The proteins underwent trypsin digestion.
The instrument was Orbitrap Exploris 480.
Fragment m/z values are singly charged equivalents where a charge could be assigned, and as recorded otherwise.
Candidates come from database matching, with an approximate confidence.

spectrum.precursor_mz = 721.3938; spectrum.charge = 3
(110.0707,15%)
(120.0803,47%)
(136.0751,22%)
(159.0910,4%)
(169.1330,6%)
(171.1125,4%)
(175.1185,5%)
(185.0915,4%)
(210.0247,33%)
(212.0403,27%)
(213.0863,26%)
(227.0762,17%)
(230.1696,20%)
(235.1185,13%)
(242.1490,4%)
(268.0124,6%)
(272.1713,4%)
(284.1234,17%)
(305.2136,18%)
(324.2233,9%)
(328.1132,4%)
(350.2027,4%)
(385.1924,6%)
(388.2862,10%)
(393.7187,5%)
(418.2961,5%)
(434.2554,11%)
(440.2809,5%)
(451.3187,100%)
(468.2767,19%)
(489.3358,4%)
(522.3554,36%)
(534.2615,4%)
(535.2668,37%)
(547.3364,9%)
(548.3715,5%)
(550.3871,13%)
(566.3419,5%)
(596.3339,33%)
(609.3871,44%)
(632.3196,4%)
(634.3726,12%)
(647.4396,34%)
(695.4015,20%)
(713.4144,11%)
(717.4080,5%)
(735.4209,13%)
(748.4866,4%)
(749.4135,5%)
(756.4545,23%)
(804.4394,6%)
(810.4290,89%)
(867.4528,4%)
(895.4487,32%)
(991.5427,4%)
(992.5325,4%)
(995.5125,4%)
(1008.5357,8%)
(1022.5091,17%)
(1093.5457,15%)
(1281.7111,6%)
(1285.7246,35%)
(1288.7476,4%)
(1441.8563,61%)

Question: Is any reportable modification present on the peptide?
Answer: Yes, it carries a TMTpro tag on the N-terminus, carbamidomethylation on C5 and a TMTpro tag on K13.

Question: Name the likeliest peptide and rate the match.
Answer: {"[+304.2071]-ELSTC[+57.0215]LQYDTPVK[+304.2071]": "99%"}

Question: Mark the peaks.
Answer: immonium Y 136.08; tag ion 305.21; y_3++ 324.22; b_1 434.26; y_1 451.32; b_2 547.34; y_2 550.39; b_3 634.37; y_3 647.44; b_4-H2O 717.41; b_4 735.42; y_4 748.49; a_5 867.45; b_5 895.45; b_6 1008.54

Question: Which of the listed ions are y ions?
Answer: y1, y2, y3 and y4.

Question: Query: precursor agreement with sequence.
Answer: Calculated m/z 721.3935 implies an error of +0.4 ppm.

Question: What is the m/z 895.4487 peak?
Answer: m/z 895.4487: b_5, the first 5 residues (ELSTC), charge 1+.

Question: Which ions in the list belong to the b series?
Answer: b1, b2, b3, b4, b5 and b6.